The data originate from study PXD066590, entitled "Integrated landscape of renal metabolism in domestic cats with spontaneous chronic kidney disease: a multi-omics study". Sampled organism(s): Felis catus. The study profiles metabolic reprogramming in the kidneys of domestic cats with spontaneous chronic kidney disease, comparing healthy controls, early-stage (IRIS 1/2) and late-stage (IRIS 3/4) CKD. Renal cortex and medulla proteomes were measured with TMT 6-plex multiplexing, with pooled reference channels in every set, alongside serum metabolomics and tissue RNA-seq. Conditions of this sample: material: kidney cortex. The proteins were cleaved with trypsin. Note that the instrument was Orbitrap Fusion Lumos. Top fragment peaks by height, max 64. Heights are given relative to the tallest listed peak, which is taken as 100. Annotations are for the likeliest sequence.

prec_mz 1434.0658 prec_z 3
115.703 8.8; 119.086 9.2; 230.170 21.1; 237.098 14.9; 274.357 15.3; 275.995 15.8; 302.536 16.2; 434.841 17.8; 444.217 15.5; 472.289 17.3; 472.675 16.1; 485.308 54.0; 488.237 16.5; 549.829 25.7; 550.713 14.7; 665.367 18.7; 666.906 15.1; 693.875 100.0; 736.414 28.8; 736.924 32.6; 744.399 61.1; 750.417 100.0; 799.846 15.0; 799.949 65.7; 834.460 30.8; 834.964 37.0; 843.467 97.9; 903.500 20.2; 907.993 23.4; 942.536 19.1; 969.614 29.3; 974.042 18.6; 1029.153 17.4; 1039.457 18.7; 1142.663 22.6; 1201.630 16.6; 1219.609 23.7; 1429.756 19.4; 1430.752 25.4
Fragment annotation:
472.289 → y4+
744.399 → y8+
843.467 → y9+
942.536 → y10+
1142.663 → y12+
1429.756 → y15+
969.614 → b5+
485.308 → b5++
549.829 → b6++
665.367 → b8++
693.875 → b9++
750.417 → b10++
799.949 → b11++
834.460 → b12-H2O++
834.964 → b12-NH3++
907.993 → b13-H2O++
230.170 → whole tag
1430.752 → y15+ M+1
Plausible peptides: {"(tmt)-IGK(tmt)PDEC(cam)AGIVSFLC(cam)SEDASYITGETVVVGGGTPSRL": "good"}
PTMs: a TMT 6/10/11-plex tag on the N-terminus, a TMT 6/10/11-plex tag on K3, carbamidomethylation on C7 and carbamidomethylation on C15
Calculated mass: 4299.1809 Da
Precursor error: -1.2 ppm
Intensity explained: 68%
Bonds covered: 12 of 36
Measured neutral mass: 4299.176 Da